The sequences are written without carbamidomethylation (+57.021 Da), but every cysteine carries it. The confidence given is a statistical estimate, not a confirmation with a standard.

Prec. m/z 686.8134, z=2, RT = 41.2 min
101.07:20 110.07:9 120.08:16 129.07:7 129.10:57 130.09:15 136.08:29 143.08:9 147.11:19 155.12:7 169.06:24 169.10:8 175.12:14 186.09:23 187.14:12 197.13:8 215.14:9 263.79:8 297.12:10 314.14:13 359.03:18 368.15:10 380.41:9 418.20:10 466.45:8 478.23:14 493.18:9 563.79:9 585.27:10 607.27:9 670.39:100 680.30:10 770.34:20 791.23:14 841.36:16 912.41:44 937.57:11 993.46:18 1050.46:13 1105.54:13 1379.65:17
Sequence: GQQFAAYEEMAK
Chance of being right: 99%
Next best: none close
Modified residues: none | Chemical formula: C60H89N15O20S | Monoisotopic mass: 1371.6129 Da | Precursor error: -0.5 ppm | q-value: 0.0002 | Protein match: Mitochondrial 37S ribosomal protein MRPS17 (CAALFM_C400660WA, Q59SJ6) | Organism: Candida albicans | Measured neutral mass: 1371.612 Da | Order taken from the database: G1-Q2, E9-A11
Interpreted peaks: y1-H2O 129.10, y8 912.41, imm(Y) 136.08, b2-NH3 169.06, b2 186.09, imm(Q) 101.07, y6 770.34, y1 147.11, y7 841.36, imm(F) 120.08, y1-NH3 130.09, y4 478.23, b3 314.14, QFAA internal 418.20, y10-H2O^2 585.27, b3-NH3 297.12, y5 607.27

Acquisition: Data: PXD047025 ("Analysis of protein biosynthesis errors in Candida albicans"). The analysed material came from Candida albicans. The study develops mass spectrometry and bioinformatics pipelines to detect low-level amino acid misincorporation across the Candida albicans proteome. It compares a wild-type strain with an engineered strain that misincorporates leucine at high levels at CUG codons. Each lysate was split into 8 gel fractions, and the fractions were reinjected using exclusion lists. Sample details: strain: T0; genotype: wild type; material: cells; medium: YPD; time: exponential phase (OD 1.0-1.5). Proteins were proteolysed with trypsin. The instrument in this experiment was Q Exactive.